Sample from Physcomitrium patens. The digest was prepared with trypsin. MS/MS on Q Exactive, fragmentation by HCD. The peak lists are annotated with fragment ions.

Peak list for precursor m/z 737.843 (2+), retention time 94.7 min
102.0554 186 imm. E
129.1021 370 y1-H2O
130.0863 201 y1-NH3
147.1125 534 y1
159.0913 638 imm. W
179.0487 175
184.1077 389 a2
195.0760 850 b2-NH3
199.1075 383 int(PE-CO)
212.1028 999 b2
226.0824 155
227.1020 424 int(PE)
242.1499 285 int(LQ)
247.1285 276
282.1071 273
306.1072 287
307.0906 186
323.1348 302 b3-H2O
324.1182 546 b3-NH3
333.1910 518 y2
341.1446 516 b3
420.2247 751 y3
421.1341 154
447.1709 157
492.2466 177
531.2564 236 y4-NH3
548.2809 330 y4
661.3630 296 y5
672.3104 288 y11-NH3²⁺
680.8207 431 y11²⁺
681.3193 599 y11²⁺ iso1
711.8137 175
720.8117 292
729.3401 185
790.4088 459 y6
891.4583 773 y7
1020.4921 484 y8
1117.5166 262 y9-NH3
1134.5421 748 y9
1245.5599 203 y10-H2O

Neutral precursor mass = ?
Taking the proton mass 1.00728 off the m/z and then multiplying by 2 gives 1473.671 Da.

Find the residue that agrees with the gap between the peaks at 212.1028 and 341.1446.
The residue mass of glutamate (E) is 129.0426, which matches the gap of 129.0418.

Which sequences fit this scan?
NPENETELQSWK (prob. 99%)

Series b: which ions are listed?
b2 and b3.

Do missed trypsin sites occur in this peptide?
The peptide contains none.

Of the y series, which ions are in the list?
y1, y2, y3, y4, y5, y6, y7, y8, y9 and y11.